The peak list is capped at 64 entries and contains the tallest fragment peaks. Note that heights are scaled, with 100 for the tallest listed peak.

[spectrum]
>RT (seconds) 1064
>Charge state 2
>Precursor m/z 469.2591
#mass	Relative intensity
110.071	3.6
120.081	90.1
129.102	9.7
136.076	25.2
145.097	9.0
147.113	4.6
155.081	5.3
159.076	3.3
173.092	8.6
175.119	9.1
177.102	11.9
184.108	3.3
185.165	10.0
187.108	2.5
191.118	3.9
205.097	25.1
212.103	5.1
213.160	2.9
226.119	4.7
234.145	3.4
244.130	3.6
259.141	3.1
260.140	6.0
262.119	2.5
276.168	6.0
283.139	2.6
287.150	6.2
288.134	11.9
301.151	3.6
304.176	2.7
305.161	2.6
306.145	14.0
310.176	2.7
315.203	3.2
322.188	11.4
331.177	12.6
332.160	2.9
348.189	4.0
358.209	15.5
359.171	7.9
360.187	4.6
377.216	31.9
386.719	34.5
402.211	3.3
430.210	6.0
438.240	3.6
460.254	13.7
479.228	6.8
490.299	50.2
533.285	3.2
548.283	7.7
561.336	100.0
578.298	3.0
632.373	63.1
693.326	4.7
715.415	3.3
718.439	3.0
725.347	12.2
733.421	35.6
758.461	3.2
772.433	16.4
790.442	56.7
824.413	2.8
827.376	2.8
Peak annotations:
y5: 561.336
imm(F): 120.081
y6: 632.373
y8: 790.442
y4: 490.299
y7: 733.421
y8-H2O^2: 386.719
y3: 377.216
b2: 205.097
y8-H2O: 772.433
y7-H2O^2: 358.209
b3: 306.145
precursor-H2O^2: 460.254
b3-H2O: 288.134
a2: 177.102
y1: 175.119
internal TA-CO: 145.097
internal TA: 173.092
b4-H2O: 359.171
b5-H2O: 430.210
y2: 276.168
internal TA-H2O: 155.081
internal TAA-H2O: 226.119
y3-NH3: 360.187
internal TAA: 244.130
internal GTAA: 301.151
internal GT: 159.076
y7-H2O: 715.415
y2-NH3: 259.141
Candidate peptides:
  FGTAAITTR	firm, 99%
Modified residues: none | Cleavages seen: 8 of 8 | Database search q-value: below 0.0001 | Taxon: Cellulophaga lytica | Stretches of unproven order: none
Likely interfering peptide: KAYGGAYDVMNSK (3+), giving y1 147.113, y2 234.145, y3 348.189, y4 479.228, b6 548.283, y5 578.298, y6 693.326

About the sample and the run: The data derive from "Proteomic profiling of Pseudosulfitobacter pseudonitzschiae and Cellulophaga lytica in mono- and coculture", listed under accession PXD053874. The study covers Cellulophaga lytica and Pseudosulfitobacter pseudonitzschiae. Digestion enzyme: trypsin. Data were collected with HCD fragmentation on Orbitrap Exploris 480.